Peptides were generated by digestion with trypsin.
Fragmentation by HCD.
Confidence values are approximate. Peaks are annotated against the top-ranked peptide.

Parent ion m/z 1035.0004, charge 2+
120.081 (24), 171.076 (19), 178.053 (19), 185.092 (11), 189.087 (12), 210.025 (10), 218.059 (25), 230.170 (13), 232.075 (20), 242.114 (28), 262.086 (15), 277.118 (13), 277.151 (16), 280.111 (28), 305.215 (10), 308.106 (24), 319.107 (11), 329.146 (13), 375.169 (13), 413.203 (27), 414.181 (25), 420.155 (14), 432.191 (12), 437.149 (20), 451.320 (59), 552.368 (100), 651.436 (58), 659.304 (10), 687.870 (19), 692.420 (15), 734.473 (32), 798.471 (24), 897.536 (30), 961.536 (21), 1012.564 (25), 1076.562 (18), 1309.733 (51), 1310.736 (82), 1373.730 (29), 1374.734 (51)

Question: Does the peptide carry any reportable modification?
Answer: Yes. Modification list: carbamidomethylation on C4, oxidation on M12 and a TMTpro tag on K15.

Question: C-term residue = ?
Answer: That is lysine (K).

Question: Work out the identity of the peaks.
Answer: 451.320 [y1] | 552.368 [y2] | 651.436 [y3] | 798.471 [y4] | 961.536 [y5] | 1076.562 [y6] | 1373.730 [y9] | 189.087 [b2] | 420.155 [b4] | 734.473 [y4-CH4SO] | 897.536 [y5-CH4SO] | 1012.564 [y6-CH4SO] | 1309.733 [y9-CH4SO] | 171.076 [b2-H2O] | 242.114 [b3-H2O] | 319.107 [int(SAC[+57.0215])] | 413.203 [int(PSLD)] | 437.149 [int(C[+57.0215]FE)] | 120.081 [immonium F] | 305.215 [cleaved tag]

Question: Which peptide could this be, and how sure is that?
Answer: TSAC[+57.0215]FEPSLDYM[+15.9949]VTK[+304.2071], 99%